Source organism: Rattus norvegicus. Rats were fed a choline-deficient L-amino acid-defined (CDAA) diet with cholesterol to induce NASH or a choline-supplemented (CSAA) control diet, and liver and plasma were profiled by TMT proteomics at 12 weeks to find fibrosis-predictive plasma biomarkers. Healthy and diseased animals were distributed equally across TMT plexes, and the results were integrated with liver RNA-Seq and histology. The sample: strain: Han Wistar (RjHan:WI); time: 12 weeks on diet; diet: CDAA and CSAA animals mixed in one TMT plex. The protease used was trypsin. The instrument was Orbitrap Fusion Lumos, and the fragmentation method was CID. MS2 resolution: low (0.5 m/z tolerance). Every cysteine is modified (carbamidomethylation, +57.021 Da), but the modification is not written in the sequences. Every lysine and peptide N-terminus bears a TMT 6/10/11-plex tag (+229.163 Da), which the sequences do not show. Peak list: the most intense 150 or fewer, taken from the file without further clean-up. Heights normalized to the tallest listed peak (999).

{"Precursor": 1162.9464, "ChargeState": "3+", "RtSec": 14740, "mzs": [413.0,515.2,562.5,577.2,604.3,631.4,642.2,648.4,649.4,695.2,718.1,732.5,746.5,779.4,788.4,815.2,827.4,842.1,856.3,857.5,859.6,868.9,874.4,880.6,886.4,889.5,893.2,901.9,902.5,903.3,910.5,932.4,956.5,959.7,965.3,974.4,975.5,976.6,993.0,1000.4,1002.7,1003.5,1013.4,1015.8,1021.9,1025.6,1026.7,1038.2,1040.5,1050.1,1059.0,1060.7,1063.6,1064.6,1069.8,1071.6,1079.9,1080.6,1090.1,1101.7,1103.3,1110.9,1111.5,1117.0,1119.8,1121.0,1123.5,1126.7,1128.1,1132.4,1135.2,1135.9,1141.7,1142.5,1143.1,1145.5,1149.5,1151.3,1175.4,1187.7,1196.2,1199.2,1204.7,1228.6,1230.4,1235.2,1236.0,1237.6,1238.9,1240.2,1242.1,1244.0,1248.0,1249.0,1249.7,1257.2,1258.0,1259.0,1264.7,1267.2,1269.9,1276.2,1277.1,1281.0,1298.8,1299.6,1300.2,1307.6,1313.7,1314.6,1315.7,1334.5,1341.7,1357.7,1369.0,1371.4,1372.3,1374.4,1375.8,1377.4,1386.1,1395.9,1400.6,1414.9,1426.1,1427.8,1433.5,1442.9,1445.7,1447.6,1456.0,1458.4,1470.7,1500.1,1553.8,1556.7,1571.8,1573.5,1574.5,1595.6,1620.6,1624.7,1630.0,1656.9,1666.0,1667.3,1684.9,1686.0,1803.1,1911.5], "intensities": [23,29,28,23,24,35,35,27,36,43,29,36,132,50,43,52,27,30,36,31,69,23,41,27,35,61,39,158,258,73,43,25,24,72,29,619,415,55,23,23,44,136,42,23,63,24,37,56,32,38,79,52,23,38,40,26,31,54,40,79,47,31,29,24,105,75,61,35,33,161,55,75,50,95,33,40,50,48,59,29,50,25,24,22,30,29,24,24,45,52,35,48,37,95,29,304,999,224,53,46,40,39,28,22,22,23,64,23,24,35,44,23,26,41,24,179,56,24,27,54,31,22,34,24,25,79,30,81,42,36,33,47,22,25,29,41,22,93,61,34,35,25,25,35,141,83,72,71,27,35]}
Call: ICQDIDPEQLQDKSNEILTAIIQGMR
Confidence: very high, 99%
PTMs: only the fixed ones | Calculated mass: 3485.8264 Da | Error: -2.6 ppm | Intensity explained: 25% | Backbone bonds with an ion: 9 of 25 | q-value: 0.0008 | From protein: Importin subunit beta-1 (Kpnb1, P52296) | Position in protein: 156-181 | Cleavage: one end was not made by the enzyme | Residues the ladder does not order: I1-Q3, E8-D12, K13-I17, L18-T19, A20-I21, I22-R26
What each peak is:
  974.4 b6
  975.5 b6 M+1
  1257.2 y20^2+
  902.5 y14^2+
  1371.4 y22^2+
  746.5 b4
  1684.9 b12
  1686.0 b12 M+1
  859.6 b5
  1002.7 y9
  788.4 y7
  631.4 b3
  1803.1 y14
  1071.6 b7
  604.3 y5